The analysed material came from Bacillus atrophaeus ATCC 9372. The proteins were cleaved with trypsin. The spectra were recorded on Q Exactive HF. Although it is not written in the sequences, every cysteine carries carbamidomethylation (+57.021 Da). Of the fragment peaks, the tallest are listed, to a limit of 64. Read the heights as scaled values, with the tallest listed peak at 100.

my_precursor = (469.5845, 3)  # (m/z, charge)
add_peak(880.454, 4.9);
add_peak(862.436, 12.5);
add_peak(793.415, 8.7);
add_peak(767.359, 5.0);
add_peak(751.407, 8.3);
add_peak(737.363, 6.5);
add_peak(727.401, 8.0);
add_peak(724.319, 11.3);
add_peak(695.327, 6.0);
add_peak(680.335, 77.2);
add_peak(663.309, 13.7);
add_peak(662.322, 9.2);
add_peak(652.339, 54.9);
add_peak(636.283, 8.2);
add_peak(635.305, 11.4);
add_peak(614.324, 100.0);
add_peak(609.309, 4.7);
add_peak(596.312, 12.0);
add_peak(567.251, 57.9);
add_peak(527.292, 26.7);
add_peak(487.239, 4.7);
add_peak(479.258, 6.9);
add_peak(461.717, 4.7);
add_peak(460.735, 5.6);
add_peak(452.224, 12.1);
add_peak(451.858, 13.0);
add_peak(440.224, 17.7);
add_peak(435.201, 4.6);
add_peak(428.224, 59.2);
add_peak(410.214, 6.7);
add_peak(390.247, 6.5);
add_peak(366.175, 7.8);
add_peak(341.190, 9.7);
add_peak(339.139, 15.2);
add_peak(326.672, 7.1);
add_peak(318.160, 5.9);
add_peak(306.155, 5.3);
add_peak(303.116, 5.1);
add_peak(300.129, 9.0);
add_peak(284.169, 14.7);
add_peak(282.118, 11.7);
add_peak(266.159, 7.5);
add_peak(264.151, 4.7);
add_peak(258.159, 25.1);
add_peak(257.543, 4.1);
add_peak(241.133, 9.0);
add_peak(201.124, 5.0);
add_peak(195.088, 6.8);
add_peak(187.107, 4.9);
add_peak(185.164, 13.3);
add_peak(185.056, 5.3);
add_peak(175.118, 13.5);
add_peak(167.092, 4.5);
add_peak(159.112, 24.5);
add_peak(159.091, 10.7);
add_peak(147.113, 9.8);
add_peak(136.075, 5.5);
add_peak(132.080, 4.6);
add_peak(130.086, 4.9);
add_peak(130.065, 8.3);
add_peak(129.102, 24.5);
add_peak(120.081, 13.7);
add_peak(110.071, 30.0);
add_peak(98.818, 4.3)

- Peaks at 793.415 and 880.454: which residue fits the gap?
  The gap is 87.039, which matches serine (S), residue mass 87.032.

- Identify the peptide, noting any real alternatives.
  NSHIDLLSVSGHK
Chance of being right: 0.99

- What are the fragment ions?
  {"y6": 614.324, "b6": 680.335, "y4": 428.224, "b5": 567.251, "a6": 652.339, "imm H": 110.071, "y5": 527.292, "y1-H2O": 129.102, "int. SV-CO": 159.112, "b3": 339.139, "y2": 284.169, "b6-NH3": 663.309, "b8-H2O": 862.436, "b4": 452.224, "y6-H2O": 596.312, "int. SGH": 282.118, "y1": 147.113, "y3": 341.190, "b6-H2O": 662.322, "b7": 793.415, "y7": 727.401, "int. HID": 366.175, "y2-H2O": 266.159, "int. HIDL": 479.258, "int. GH": 195.088, "y4-H2O": 410.214, "b2-NH3": 185.056, "int. LS": 201.124, "b8": 880.454, "int. SV": 187.107, "y1-NH3": 130.086, "y5++": 264.151, "b4-NH3": 435.201, "int. GH-CO": 167.092}